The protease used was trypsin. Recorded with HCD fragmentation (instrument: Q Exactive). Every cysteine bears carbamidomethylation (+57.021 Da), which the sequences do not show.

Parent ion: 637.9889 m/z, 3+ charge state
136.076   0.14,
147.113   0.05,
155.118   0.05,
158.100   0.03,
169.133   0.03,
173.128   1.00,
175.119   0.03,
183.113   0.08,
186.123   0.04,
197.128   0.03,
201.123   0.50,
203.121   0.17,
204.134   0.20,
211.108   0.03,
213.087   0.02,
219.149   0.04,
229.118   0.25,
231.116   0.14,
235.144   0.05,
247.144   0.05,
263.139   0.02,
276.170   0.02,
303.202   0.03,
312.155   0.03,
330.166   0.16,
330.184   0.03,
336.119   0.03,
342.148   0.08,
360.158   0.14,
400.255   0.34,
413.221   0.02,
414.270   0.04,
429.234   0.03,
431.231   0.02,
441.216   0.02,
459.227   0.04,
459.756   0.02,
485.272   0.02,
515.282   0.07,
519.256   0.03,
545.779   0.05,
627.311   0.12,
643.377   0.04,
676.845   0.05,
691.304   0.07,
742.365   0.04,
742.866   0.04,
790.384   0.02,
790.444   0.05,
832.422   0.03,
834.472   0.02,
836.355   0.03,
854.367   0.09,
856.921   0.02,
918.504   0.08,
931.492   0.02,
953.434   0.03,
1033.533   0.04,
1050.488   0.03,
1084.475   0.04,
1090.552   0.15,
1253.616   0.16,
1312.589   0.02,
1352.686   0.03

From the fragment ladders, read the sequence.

With m/z 637.9889 and charge 3+, the precursor has a neutral mass of 1910.945 Da.

Start at 19.018 (water plus a proton) and follow the y series from the C-terminus:
y1 147.113: +128.095 = K
y2 204.134: +57.021 = G
y3 303.202: +99.068 = V
y4 400.255: +97.053 = P
y5 515.282: +115.027 = D
y6 643.377: +128.095 = K
y7 790.444: +147.067 = F
y(n) 918.504: +128.060 = tentatively Q, or A + G, order unknown
y(n) 1033.533: +115.029 = D
y(n) 1090.552: +57.019 = G
y(n) 1253.616: +163.064 = Y
y(n) 1352.686: +99.070 = V
Gap between the last y ion and the whole peptide (MH+): 559.27 = a gap, not read here

Start at 1.007 (a proton) and follow the b series from the N-terminus:
b2 201.123: +200.116 = tentatively L/I + S, or T + V, order unknown
b3 330.166: +129.043 = E
b4 429.234: +99.068 = V

From b 429.234, y 1352.686 and the neutral mass: 131.04 = M

Combined: {200.116}EVMVYGD{128.060}FKDPVGK. These steps give only the mass of each gap.

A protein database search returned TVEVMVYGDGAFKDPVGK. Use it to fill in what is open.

TV weighs 200.116, for the gap of 200.116.
GA weighs 128.059, for the gap of 128.060.
The peptide's calculated mass is 1910.945 Da.

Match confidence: very high, 99%
Ions assigned:
ion	m/z
Imm-Y	136.076
y1	147.113
internal-PV-CO	169.133
a2	173.128
b2-H2O	183.113
y2-H2O	186.123
internal-PV	197.128
b2	201.123
internal-VM-CO	203.121
y2	204.134
internal-VE-H2O	211.108
internal-DP	213.087
internal-VE	229.118
internal-VM	231.116
internal-VY-CO	235.144
internal-VY	263.139
internal-FK	276.170
y3	303.202
b3-H2O	312.155
b3	330.166
internal-VMV	330.184
internal-YGD	336.119
internal-EVM-H2O	342.148
internal-EVM	360.158
y4	400.255
b4	429.234
internal-VEVM	459.227
y9^2+	459.756
y5	515.282
y11^2+	545.779
y12^2+	627.311
y6	643.377
y13^2+	676.845
y14^2+	742.365
y14^2+ 13C	742.866
y7	790.444
y9	918.504
y10	1033.533
y11	1090.552
y12	1253.616
y13	1352.686